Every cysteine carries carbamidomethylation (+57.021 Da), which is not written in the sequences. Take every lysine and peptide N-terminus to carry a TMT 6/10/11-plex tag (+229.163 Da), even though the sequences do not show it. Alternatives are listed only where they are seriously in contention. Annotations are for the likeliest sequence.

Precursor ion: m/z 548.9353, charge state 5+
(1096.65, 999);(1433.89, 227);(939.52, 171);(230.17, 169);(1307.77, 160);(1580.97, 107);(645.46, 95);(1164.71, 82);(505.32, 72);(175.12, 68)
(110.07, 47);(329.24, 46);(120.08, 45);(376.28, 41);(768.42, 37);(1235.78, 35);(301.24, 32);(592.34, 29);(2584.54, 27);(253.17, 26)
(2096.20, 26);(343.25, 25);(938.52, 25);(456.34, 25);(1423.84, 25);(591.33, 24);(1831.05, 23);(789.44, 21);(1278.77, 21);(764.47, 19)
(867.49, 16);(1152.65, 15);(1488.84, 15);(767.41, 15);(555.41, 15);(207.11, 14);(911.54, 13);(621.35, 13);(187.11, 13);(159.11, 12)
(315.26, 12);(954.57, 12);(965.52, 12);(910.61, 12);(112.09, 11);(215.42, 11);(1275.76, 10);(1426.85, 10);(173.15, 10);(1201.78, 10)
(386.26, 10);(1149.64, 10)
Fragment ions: 175.12 (y_1), 645.46 (y_3), 954.57 (y_6), 1164.71 (y_8), 1433.89 (y_10), 1831.05 (y_14), 343.25 (b_1), 456.34 (b_2), 555.41 (b_3), 910.61 (b_6), 1307.77 (b_10), 2096.20 (b_17), 315.26 (a_1), 110.07 (imm H), 112.09 (imm R-NH3), 230.17 (whole tag)
Match: ILVQARPGQDIRPIGHDIKR 0.99
PTMs: only the fixed ones
Monoisotopic mass: 2739.6390 Da
Cleavages seen: 9 of 19
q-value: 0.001
Source protein: Gephyrin (GPHN, Q9NQX3)
Location: 447-466
Measured neutral mass: 2739.640 Da
Order not fixed by the main ion series: Q4-R6, P7-D10, I11-R12, P13-I14, G15-D17, I18-K19

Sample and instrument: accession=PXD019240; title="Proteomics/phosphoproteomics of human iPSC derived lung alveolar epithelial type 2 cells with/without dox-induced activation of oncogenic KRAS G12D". The origin of the sample is Homo sapiens. Sample details: strain: iPSC line with NKX2-1 GFP and SFTPC tdTomato reporters; material: iPSC-derived alveolar epithelial type 2 cells; genotype: doxycycline-inducible KRAS G12D in AAVS1; extract: whole proteome; tmt mix: doxycycline vs vehicle. Cleaved with trypsin. Recorded on Q Exactive HF-X. Charge deconvolution was applied to those fragments whose charge was readable.